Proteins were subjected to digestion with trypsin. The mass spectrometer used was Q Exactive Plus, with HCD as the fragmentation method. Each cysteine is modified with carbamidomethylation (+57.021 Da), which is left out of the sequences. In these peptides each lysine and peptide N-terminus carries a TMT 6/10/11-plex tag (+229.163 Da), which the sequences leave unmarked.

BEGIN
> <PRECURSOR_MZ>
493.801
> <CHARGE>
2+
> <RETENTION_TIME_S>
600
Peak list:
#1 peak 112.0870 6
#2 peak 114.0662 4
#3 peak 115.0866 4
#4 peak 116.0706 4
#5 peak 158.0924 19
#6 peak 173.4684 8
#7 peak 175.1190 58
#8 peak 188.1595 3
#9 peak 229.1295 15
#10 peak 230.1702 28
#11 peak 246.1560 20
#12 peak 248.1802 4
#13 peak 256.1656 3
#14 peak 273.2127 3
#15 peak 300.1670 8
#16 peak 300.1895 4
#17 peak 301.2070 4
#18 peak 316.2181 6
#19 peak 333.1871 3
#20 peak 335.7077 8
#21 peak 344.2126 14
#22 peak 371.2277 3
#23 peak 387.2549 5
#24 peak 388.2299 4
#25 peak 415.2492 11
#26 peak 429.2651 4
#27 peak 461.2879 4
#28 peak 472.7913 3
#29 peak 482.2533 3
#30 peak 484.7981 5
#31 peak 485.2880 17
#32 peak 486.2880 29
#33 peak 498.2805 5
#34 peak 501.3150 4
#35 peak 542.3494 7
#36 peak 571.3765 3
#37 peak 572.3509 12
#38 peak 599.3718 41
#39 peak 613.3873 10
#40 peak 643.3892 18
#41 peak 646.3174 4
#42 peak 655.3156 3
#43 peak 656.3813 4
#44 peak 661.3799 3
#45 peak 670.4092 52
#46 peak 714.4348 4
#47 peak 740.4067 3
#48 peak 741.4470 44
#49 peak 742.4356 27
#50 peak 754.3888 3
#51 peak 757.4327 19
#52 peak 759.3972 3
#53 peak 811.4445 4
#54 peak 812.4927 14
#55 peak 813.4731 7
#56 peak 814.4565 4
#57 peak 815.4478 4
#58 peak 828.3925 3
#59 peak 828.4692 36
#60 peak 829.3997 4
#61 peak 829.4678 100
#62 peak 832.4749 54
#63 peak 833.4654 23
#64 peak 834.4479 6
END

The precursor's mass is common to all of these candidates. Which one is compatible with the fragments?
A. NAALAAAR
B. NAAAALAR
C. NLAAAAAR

(A)
Tally of matched b and y ions: 12 for A, 10 for B and 9 for C.

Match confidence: 99%
Fragment annotation:
112.09,immonium R-NH3
158.09,y1-NH3
175.12,y1
229.13,y2-NH3
230.17,whole tag
246.16,y2
256.17,int. AAL
300.17,y3-NH3
316.22,a1
344.21,b1
387.25,a2
388.23,y4
415.25,b2
484.80,precursor-H2O^2
485.29,precursor-NH3^2
486.29,b3
501.32,y5
571.38,a4
572.35,y6
599.37,b4
643.39,y7
670.41,b5
741.45,b6